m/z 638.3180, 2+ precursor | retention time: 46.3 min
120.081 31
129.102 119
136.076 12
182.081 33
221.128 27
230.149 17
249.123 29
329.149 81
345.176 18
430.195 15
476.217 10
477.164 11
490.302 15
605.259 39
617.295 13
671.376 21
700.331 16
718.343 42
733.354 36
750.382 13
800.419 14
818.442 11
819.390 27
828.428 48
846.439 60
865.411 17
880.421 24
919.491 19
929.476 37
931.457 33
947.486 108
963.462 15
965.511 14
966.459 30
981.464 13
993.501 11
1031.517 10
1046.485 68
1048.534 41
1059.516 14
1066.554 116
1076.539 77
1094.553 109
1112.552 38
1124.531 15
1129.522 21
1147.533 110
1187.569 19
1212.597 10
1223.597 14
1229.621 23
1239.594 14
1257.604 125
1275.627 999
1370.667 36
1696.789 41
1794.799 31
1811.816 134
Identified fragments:
- 182.081: y1 +Y
- 329.149: y2 +F
- 430.195: y3 +T
- 671.376: y5 +KL
- 800.419: y6 +E
- 931.457: y7 +M
- 1046.485: y8 +D
- 1147.533: y9 +T
- 230.149: b2 +KT
- 345.176: b3 +D
- 476.217: b4 +M
- 605.259: b5 +E
- 733.354: b6 +K
- 846.439: b7 +L
- 947.486: b8 +T
- 1094.553: b9 +F
- 1129.522: y9-H2O
- 828.428: b7-H2O
- 929.476: b8-H2O
- 1076.539: b9-H2O
- 818.442: a7
- 919.491: a8
- 1066.554: a9
- 1275.627: precursor
- 477.164: internal-TDME
- 490.302: internal-KLTF
- 120.081: immonium F
- 136.076: immonium Y
Best hit: KTDMEKLTFY
How sure: 0.99
Mods: none; Chemical formula: C58H90N12O18S; Calculated monoisotopic mass: 1274.6217 Da; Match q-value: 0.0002; Protein's organism: Homo sapiens; Observed mass: 1274.621 Da; Residues whose order the peaks leave open: none

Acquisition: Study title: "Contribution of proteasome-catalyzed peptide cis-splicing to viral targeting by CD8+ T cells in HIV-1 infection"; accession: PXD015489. Sample organism: Homo sapiens. The study asks whether proteasome-catalyzed peptide cis-splicing generates HLA class I-bound HIV-1 epitopes on infected cells. HLA-I peptides were immunoprecipitated from HIV-1-infected and uninfected human cell lines (C8166 T cells and CD4.221 single HLA allele transfectants) and sequenced de novo by LC-MS/MS to find spliced viral peptides. Conditions of this sample: strain: C8166; material: T cell line cells; treatment: uninfected; extract: HLA class I-bound peptides (W6/32 immunoprecipitation). The peptides went into the measurement without being digested by a protease. The mass spectrometer used for acquisition was Orbitrap Fusion Lumos.